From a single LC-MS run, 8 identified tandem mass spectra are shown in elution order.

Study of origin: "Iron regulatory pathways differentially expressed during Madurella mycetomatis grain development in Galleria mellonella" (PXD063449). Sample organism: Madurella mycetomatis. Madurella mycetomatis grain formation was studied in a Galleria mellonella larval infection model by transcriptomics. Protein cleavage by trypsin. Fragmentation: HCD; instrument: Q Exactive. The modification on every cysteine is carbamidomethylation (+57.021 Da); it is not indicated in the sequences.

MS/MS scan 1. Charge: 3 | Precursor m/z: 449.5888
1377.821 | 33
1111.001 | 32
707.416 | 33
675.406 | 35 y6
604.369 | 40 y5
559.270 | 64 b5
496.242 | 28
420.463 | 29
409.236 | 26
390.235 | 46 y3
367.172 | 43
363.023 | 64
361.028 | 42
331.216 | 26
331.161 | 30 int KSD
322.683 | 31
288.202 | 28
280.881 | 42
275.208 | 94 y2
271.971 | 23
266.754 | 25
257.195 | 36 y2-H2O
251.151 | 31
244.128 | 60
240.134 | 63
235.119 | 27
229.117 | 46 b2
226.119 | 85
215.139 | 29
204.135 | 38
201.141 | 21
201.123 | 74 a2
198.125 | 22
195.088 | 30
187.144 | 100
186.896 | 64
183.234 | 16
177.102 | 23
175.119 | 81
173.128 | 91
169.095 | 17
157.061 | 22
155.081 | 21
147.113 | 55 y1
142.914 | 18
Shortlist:
* VEKSDIATIDKK (confident, 99%)

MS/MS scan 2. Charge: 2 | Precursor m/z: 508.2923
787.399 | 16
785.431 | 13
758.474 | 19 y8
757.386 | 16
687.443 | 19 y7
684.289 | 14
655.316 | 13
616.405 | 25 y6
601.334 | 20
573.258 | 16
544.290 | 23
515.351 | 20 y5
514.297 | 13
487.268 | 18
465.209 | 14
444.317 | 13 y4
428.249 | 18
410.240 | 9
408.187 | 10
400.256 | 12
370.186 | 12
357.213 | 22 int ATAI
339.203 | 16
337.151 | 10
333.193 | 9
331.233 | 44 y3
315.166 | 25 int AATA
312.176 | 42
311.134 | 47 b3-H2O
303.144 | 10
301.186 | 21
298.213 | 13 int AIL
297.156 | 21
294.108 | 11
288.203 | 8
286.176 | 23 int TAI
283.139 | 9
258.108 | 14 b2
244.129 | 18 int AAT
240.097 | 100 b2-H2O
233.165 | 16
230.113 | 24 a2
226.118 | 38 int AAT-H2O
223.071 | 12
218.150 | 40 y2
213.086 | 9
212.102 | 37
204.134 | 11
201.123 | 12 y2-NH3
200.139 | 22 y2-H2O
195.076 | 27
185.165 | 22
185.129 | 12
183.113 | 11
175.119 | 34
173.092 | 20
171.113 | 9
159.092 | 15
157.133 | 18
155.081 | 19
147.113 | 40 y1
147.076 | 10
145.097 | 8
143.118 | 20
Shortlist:
* EQAATAILAK (confident, 99%)

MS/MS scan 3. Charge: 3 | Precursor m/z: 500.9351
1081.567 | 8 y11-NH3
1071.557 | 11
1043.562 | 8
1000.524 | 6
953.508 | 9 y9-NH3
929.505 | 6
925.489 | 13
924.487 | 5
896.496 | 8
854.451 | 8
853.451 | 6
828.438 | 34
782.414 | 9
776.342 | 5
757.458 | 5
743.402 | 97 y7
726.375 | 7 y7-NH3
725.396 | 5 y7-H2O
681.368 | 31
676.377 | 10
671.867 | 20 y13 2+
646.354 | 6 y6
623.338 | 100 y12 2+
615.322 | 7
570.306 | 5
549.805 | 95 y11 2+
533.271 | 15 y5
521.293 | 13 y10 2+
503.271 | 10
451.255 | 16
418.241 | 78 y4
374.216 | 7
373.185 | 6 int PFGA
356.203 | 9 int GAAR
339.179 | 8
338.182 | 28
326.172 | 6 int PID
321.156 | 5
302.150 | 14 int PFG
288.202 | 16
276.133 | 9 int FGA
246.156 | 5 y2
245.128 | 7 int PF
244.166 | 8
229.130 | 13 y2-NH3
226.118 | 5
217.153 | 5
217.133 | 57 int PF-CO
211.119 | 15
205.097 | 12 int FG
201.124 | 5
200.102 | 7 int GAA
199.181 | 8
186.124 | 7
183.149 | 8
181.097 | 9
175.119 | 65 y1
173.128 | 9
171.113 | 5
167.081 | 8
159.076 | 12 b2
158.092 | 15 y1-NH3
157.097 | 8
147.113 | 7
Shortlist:
* ASPFGAARPIDTAAR (confident, 99%)

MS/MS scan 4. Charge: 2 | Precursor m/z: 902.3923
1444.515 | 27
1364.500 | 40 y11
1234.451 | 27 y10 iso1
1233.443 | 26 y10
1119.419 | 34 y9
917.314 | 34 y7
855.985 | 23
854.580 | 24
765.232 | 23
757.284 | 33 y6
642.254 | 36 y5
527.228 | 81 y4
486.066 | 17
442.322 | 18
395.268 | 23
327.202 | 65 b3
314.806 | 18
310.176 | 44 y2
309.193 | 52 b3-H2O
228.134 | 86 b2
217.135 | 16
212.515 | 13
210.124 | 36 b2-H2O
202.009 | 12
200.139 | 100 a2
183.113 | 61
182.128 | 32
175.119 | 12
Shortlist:
* QVVIMNTTCDDCGYK (confident, 99%)

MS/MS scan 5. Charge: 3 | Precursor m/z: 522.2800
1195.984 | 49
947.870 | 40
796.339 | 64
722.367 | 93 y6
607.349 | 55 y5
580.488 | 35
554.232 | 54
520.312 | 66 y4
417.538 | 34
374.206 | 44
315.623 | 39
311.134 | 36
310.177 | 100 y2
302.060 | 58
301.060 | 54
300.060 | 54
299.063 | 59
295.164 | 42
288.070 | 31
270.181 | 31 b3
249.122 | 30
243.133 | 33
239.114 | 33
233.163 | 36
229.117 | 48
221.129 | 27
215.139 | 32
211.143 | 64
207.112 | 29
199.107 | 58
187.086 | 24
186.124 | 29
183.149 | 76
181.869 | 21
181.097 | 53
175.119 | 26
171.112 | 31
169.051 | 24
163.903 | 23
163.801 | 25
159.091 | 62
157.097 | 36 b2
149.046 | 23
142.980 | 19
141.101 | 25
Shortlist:
* GVIEPTFVDSPLYK (probable, 90%)

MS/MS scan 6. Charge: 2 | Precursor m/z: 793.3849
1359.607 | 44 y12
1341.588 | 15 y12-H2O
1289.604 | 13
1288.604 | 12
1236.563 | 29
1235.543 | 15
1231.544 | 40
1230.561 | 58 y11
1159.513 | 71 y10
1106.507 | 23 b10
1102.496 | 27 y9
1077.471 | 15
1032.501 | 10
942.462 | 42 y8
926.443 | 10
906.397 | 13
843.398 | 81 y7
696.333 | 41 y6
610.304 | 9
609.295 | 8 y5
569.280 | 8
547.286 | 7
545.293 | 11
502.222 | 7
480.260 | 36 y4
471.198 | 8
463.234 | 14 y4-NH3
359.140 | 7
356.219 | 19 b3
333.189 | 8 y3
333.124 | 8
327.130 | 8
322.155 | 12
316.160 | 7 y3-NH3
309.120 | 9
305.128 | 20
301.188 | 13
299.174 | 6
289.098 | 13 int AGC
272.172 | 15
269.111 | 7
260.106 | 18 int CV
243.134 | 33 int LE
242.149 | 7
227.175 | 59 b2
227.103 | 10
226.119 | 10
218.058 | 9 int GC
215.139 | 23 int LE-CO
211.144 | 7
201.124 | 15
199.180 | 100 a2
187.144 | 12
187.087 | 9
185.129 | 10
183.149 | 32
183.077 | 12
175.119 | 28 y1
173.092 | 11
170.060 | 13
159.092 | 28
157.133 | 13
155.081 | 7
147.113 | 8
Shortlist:
* LLEAGCVFSEFGTR (confident, 99%)

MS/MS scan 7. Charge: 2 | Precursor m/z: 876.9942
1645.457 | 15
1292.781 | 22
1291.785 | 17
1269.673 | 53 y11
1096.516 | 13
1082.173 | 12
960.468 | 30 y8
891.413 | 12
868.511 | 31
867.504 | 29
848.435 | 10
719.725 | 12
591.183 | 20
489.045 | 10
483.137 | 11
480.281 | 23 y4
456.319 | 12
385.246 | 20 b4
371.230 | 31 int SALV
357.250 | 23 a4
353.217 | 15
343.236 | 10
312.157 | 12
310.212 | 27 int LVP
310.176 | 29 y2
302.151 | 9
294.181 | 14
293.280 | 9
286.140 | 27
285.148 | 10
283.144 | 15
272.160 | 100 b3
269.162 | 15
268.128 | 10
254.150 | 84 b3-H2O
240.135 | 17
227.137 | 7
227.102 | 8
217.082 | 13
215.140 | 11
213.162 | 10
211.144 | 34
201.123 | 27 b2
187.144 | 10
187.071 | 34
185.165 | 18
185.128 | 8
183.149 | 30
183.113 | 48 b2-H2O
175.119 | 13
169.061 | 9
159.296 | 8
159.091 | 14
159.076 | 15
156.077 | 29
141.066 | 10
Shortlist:
* ISALVPLVTESYGIYK (probable, 90%)

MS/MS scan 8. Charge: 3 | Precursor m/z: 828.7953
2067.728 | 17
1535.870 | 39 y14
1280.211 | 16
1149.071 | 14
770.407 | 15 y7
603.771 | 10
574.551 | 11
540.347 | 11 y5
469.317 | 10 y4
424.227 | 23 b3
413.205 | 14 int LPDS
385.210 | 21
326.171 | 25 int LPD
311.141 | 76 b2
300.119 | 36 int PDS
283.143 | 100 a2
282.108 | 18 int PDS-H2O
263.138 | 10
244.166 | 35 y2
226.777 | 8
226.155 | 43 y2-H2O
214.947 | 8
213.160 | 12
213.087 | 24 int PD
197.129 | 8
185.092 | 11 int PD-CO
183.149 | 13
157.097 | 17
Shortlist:
* YFILPDSLPLDTLLIDDAPKPK (probable, 90%)